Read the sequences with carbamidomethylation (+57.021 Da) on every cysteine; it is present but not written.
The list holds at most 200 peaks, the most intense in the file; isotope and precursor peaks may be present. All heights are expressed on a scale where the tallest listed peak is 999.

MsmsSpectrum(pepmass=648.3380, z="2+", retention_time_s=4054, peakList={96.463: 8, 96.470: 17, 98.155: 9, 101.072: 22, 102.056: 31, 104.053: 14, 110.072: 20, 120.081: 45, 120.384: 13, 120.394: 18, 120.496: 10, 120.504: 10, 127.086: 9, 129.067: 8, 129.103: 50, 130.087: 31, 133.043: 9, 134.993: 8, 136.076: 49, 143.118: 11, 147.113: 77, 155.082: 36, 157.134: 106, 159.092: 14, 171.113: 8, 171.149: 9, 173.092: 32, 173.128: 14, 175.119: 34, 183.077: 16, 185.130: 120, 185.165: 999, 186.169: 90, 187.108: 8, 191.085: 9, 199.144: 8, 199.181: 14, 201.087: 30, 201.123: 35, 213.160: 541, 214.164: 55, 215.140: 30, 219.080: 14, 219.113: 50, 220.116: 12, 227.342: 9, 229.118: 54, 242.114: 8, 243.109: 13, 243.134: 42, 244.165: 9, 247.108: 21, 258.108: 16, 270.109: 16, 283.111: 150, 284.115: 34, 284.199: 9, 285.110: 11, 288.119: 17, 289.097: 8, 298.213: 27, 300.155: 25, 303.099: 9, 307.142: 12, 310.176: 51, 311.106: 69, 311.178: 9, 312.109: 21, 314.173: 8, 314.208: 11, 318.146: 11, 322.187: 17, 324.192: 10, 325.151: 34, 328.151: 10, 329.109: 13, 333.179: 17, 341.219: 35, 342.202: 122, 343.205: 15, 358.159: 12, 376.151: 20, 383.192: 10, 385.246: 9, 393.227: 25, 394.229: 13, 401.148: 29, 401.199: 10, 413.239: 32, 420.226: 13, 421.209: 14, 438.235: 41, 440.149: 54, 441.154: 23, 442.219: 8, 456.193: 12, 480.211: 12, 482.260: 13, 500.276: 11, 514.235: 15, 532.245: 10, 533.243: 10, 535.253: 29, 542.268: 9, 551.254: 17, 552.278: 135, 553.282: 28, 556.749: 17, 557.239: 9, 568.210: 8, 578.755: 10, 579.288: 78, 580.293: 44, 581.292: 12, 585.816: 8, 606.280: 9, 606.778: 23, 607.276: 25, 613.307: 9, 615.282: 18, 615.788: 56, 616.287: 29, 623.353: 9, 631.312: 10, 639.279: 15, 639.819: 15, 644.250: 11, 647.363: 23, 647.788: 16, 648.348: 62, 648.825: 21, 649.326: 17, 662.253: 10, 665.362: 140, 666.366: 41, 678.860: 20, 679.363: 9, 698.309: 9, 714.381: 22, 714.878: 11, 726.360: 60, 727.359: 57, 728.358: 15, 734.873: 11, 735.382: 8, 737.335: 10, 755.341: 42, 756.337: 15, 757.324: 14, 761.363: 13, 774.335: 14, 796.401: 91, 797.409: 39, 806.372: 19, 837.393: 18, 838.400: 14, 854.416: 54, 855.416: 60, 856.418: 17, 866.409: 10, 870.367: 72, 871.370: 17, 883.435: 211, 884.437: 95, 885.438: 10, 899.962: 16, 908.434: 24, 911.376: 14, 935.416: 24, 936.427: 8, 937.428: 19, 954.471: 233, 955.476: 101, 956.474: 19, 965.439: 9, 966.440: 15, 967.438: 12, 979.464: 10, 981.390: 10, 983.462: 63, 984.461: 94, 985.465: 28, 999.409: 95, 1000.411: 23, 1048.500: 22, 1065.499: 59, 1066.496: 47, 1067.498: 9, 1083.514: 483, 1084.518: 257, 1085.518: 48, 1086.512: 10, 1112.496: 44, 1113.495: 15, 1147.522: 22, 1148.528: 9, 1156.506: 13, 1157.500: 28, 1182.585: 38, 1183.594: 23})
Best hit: LVEASMLNQYK
Probability: 0.99
Calculated mass: 1294.6591 Da
Precursor error: +1.8 ppm
Matched intensity: 59%
Explained peaks: 101.072 (immonium Q) | 102.056 (immonium E) | 104.053 (immonium M) | 129.103 (y1-H2O) | 130.087 (y1-NH3) | 136.076 (immonium Y) | 147.113 (y1) | 173.092 (int(EA-CO)) | 183.077 (int(EA-H2O)) | 185.165 (a2) | 186.169 (a2 iso1) | 191.085 (int(SM-CO)) | 201.087 (int(EA)) | 201.123 (int(VE-CO)) | 213.160 (b2) | 214.164 (b2 iso1) | 219.080 (int(SM)) | 229.118 (int(VE)) | 243.109 (int(NQ)) | 270.109 (int(EAS-H2O)) | 288.119 (int(EAS)) | 300.155 (int(VEA)) | 310.176 (y2) | 311.178 (y2 iso1) | 314.208 (a3) | 324.192 (b3-H2O) | 342.202 (b3) | 343.205 (b3 iso1) | 385.246 (a4) | 413.239 (b4) | 420.226 (y3-H2O) | 421.209 (y3-NH3) | 438.235 (y3) | 442.219 (y7^2+) | 482.260 (b5-H2O) | 500.276 (b5) | 535.253 (y4-NH3) | 552.278 (y4) | 553.282 (y4 iso1) | 613.307 (b6-H2O) | 631.312 (b6) | 639.819 (precursor-NH3^2+) | 665.362 (y5) | 666.366 (y5 iso1) | 796.401 (y6) | 797.409 (y6 iso1) | 866.409 (y7-NH3) | 883.435 (y7) | 884.437 (y7 iso1) | 885.438 (y7 iso2) | 954.471 (y8) | 955.476 (y8 iso1) | 956.474 (y8 iso2) | 1065.499 (y9-H2O) | 1066.496 (y9-H2O iso1) | 1067.498 (y9-H2O iso2) | 1083.514 (y9) | 1084.518 (y9 iso1) | 1085.518 (y9 iso2) | 1086.512 (y9 iso3) | 1182.585 (y10) | 1183.594 (y10 iso1)
Probable co-eluting peptide: ALIEDGFAM[Oxidation]ADK/2 at m/z 648.81, with 185.130 (b2) | 298.213 (b3) | 333.179 (y3) | 480.211 (y4) | 551.254 (y5) | 755.341 (y7) | 870.367 (y8) | 999.409 (y9) | 1112.496 (y10)

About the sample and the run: Organisms in this study: Caenorhabditis briggsae and Pristionchus pacificus. The sample: material: whole animals (gravid adults); genotype: wild type; treatment: IgG control (rabbit IgG); time: adult; extract: immunoprecipitation. Digestion protease: trypsin. Run on Q Exactive Plus, fragmented with HCD.